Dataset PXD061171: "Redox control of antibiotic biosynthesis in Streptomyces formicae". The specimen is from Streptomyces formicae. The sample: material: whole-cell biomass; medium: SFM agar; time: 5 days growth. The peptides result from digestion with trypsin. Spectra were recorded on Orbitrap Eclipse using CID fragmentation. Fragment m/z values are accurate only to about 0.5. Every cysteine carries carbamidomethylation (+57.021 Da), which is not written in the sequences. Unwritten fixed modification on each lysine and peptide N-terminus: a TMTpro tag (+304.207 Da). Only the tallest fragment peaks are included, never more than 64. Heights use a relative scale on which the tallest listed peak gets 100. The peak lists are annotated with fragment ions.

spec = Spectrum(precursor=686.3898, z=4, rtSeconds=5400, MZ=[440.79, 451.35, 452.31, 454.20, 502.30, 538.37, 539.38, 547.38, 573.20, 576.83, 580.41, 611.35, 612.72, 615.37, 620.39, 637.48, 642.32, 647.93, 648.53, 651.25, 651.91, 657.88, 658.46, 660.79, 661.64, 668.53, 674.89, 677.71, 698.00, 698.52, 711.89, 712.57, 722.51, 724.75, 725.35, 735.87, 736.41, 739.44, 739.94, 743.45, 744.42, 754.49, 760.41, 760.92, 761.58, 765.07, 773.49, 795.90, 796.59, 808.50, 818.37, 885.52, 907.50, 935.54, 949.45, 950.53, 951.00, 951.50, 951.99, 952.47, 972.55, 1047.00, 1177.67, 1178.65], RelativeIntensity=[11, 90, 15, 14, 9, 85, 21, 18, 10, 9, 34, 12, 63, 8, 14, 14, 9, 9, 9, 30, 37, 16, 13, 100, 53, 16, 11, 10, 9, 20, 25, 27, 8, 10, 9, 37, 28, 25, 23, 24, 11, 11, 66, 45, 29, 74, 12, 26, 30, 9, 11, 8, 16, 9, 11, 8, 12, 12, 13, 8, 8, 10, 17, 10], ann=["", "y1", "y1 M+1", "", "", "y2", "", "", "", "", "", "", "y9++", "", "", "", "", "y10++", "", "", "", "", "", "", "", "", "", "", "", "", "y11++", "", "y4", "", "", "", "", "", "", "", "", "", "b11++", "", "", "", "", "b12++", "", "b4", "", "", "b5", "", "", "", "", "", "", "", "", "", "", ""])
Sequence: DFQLVGEQVQAAPYGIAISK
Probability correct: 0.99
PTMs: only the fixed ones
Error: +1.9 ppm
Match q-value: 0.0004
Species: Streptomyces formicae
Order not shown by the fragments: D1-L4, G6-V9, P13-I16, A17-I18